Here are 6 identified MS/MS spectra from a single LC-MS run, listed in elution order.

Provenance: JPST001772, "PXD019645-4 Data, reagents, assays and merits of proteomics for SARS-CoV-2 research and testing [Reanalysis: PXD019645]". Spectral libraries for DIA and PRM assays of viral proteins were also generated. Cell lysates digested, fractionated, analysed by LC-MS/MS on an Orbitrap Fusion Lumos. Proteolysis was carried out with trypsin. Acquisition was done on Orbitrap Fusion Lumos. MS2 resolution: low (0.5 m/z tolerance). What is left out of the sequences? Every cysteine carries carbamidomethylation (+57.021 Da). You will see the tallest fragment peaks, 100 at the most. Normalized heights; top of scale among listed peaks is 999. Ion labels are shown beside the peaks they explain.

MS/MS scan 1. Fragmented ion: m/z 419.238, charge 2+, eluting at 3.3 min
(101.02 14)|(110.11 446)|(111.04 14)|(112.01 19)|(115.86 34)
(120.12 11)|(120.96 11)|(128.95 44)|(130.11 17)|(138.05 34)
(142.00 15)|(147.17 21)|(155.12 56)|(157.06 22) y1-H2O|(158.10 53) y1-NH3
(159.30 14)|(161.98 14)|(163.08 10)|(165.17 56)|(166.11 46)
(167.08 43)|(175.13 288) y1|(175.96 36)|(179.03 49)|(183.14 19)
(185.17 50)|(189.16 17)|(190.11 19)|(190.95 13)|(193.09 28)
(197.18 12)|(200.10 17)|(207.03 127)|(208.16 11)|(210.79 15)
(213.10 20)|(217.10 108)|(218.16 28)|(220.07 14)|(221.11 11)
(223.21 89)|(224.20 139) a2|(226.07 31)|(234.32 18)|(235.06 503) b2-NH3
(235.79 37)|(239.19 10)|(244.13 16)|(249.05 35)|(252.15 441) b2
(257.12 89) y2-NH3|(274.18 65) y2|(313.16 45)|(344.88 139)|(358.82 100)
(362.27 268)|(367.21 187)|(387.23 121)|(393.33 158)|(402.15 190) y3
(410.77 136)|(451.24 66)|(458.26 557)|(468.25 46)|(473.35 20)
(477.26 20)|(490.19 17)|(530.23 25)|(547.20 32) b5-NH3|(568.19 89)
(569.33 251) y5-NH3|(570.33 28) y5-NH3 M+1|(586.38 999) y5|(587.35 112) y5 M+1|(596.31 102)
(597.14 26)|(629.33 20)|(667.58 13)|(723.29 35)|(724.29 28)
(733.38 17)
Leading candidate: HNLAQVR
Posterior probability: 98%
Modified residues: none; Order not shown by the fragments: H1-N2, L3-A4

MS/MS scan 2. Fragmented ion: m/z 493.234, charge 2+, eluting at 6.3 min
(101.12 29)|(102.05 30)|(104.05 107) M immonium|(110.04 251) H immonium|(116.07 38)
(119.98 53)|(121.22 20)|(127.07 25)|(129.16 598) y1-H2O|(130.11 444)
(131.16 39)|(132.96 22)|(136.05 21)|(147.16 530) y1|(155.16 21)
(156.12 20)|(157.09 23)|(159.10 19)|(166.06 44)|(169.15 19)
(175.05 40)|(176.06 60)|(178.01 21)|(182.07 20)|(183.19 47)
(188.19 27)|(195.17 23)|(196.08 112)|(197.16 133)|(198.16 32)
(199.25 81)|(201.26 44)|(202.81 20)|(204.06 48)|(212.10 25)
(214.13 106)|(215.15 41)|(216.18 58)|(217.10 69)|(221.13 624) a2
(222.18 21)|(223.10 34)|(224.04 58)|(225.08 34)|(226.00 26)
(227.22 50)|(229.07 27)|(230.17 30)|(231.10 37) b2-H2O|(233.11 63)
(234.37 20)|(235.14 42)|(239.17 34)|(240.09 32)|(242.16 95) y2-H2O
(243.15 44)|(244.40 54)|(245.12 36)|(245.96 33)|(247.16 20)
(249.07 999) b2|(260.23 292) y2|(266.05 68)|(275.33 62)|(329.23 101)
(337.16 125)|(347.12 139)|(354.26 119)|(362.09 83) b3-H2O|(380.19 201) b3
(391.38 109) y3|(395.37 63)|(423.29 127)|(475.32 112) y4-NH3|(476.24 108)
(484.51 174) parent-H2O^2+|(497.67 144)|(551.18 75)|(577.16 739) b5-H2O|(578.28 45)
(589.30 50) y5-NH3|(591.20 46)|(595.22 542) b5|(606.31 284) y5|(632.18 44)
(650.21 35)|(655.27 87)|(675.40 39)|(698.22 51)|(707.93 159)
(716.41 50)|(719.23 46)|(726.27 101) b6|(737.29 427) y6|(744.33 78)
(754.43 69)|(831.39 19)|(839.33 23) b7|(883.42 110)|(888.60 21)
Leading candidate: [Gln->pyro-Glu]-QHMNTMIK
Posterior probability: 99%
Modified residues: cyclisation to pyroglutamate on the N-terminus; Order not shown by the fragments: Q1-H2, N4-T5

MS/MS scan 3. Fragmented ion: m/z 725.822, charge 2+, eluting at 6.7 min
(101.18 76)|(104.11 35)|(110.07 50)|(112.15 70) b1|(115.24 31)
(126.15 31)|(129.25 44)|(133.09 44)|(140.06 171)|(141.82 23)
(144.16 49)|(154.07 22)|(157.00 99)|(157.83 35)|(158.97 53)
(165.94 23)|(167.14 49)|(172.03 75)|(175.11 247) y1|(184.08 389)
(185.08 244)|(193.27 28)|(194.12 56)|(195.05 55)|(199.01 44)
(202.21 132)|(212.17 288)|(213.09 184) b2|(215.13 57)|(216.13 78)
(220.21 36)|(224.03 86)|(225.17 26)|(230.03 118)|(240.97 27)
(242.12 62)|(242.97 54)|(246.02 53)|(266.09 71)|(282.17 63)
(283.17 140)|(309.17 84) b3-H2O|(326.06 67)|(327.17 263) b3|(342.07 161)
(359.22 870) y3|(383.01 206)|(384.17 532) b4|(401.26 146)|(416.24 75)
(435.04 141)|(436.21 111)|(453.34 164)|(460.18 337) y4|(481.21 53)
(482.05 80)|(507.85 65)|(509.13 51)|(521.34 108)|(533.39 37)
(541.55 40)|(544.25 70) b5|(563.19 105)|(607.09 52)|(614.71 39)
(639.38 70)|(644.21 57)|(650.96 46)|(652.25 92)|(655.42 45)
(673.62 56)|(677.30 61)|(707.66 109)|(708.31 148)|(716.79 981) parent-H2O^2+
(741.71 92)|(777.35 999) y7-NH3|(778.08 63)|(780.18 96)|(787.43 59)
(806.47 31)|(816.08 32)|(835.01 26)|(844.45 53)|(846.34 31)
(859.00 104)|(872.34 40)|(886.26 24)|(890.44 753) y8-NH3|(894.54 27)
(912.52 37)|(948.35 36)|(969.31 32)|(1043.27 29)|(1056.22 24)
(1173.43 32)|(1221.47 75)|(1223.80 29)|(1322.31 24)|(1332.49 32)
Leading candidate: [Gln->pyro-Glu]-QTNGCLNGYTPSR
Posterior probability: 99%
Modified residues: cyclisation to pyroglutamate on the N-terminus; Order not shown by the fragments: L6-Y9, P11-S12

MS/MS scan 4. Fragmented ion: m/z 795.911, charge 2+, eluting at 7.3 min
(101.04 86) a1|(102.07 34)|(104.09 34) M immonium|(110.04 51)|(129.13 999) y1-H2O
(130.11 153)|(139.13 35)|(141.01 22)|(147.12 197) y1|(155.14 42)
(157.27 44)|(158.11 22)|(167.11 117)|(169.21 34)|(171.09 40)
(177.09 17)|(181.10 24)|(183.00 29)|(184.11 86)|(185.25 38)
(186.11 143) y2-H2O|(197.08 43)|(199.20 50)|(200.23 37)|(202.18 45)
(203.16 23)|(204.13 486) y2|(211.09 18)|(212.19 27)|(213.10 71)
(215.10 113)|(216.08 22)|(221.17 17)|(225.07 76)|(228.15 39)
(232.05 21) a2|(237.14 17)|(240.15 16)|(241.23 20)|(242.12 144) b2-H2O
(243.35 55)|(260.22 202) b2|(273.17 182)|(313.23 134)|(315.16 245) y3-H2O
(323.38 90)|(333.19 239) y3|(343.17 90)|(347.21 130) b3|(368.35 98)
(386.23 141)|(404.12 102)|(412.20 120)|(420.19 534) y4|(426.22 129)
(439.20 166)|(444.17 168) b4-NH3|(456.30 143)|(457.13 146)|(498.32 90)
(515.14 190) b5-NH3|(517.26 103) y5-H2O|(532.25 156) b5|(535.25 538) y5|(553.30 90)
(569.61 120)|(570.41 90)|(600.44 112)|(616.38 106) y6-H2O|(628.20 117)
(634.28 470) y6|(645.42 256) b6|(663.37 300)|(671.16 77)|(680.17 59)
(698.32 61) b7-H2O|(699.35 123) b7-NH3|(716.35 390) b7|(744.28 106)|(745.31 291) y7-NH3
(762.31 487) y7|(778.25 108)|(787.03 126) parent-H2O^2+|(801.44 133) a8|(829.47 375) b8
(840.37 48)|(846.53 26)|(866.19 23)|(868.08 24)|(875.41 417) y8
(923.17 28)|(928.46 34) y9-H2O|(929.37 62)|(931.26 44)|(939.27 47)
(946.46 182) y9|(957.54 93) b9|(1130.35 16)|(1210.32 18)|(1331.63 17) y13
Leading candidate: KMSNALAIQVDSEGK
Posterior probability: 99%
Modified residues: none; Order not shown by the fragments: K1-M2, N4-A5

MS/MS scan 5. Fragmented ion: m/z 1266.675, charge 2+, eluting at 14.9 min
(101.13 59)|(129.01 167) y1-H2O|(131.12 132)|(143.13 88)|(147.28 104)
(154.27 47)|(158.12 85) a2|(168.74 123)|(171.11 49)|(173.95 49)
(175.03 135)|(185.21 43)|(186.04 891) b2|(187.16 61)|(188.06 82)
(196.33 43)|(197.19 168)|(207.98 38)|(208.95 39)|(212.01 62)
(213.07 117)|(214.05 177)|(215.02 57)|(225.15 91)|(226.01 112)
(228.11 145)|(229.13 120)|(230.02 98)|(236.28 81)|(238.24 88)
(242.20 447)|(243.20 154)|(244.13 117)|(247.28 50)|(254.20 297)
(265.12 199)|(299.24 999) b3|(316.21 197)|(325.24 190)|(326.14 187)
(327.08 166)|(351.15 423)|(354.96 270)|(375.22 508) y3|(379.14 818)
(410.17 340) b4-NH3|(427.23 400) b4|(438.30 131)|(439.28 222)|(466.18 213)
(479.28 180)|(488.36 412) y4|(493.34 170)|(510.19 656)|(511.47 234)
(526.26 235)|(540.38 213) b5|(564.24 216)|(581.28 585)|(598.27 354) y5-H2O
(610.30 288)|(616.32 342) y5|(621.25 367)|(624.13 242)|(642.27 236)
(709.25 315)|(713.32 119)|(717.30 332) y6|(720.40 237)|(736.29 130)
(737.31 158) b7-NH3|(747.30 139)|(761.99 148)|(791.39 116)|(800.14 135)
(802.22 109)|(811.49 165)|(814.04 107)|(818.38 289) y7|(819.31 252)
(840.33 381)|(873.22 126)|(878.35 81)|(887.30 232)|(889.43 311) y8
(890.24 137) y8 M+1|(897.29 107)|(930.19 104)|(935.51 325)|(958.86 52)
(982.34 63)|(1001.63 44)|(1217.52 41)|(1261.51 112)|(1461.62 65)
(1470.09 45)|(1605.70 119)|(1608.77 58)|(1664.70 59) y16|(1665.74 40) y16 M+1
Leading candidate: GQIQITINGFSISNGLATTQINNK
Posterior probability: 99%
Modified residues: none; Order not shown by the fragments: G1-Q2, T6-N8, G9-L16, N22-K24

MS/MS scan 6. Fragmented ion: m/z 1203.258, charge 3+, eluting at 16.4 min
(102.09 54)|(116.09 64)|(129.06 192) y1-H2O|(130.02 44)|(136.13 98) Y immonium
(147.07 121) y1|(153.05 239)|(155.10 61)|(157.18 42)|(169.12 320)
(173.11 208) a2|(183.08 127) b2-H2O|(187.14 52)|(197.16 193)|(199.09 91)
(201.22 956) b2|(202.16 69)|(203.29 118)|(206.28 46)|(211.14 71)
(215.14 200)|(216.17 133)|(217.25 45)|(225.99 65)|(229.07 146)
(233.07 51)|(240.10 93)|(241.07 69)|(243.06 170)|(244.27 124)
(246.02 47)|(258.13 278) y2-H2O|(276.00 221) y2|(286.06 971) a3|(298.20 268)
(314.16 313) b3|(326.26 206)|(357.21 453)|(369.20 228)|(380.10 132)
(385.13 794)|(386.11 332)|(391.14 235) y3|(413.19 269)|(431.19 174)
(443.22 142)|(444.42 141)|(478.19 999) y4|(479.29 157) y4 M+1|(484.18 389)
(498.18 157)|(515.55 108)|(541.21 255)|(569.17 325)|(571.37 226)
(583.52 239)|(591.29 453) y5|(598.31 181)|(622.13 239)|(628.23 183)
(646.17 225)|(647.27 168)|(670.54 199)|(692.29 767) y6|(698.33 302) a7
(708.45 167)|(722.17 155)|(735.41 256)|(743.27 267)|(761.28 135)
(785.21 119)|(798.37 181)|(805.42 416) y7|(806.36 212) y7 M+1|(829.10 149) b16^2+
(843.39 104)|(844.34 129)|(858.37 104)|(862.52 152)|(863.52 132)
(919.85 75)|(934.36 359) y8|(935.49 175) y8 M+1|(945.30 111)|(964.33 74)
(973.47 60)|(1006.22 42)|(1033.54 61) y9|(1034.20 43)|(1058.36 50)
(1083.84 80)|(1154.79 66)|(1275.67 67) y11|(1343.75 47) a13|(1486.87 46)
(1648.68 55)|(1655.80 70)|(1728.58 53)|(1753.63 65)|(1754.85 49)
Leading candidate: AELPVTDKSDDSLPMGVVVDYTNQVEITISDEK
Posterior probability: 90%
Modified residues: none; Order not shown by the fragments: A1-E2, P4-G16, V17-T22, N23-Q24